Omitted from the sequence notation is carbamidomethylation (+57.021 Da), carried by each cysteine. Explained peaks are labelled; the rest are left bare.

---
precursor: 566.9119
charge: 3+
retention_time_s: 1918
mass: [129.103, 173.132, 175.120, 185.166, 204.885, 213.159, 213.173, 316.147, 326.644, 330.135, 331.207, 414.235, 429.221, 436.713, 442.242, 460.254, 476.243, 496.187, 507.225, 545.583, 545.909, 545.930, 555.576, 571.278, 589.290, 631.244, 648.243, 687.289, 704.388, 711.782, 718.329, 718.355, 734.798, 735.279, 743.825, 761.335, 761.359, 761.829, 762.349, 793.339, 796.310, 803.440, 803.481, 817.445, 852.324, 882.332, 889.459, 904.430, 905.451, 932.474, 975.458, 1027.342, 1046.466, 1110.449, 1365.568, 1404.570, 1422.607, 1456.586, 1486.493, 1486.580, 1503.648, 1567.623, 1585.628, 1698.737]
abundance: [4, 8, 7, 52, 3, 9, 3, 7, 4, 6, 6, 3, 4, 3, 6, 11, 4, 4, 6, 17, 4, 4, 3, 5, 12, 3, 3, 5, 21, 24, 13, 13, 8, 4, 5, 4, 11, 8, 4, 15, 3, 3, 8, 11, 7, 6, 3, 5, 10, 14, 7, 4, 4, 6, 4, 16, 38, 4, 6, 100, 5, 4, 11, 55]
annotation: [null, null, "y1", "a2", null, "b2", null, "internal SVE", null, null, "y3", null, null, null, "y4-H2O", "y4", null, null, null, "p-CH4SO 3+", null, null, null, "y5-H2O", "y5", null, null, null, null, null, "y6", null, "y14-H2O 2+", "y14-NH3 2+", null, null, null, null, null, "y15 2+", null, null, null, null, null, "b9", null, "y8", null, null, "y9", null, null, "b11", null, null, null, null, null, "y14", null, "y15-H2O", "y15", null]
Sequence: LVGGPM(+15.99)DASVEEEGVR, carrying a calcium ion in place of two protons (+37.947 Da) at an undetermined site 90%

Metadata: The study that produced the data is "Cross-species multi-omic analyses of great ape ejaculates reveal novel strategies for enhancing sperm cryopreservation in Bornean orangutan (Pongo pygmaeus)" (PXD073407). Species listed for the study: Pan troglodytes and Pongo pygmaeus. Conditions of this sample: material: seminal plasma. The peptides result from digestion with trypsin. Instrument = Orbitrap Fusion.